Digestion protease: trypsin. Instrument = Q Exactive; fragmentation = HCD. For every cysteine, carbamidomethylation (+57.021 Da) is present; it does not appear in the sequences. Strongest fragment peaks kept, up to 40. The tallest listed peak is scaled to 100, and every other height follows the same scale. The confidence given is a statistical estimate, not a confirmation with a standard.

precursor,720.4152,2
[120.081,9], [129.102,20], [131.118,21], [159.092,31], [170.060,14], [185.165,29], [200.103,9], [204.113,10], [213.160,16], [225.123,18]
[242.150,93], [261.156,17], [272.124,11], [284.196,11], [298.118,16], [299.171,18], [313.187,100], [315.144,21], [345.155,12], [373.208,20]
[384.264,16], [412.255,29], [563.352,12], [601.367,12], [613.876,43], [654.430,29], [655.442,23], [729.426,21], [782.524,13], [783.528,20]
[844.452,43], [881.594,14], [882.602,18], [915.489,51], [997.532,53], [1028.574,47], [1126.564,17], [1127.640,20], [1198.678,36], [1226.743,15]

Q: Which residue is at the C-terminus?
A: That is lysine (K).

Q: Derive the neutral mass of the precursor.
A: The neutral mass is 1438.816 Da, from (m/z − 1.00728) × 2.

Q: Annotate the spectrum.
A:
y2 +NK 261.16
y5 +NLI 601.37
y7 +GA 729.43
y8 +N[Deamidated] 844.45
y9 +A 915.49
y10 +L 1028.57
y11 +V 1127.64
y12 +A 1198.68
b2 +IQ 242.15
b3 +A 313.19
b4 +V 412.26
y1-H2O 129.10
b2-NH3 225.12
a4 384.26
internal VL-CO 185.17
internal QA 200.10
internal VL 213.16
internal AVL 284.20
internal QAV 299.17

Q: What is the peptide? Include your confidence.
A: IQAVLAN[Deamidated]GANLINK - 99%

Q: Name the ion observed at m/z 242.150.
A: m/z 242.150: b2, the first 2 residues (IQ), charge 1+.

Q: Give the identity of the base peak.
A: m/z 313.187 is due to b3, that is, the first 3 residues (IQA), charge 1+.

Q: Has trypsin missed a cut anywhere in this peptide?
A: None were missed.

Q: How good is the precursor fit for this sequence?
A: By calculation the m/z is 720.4145, which means an error of +1.0 ppm.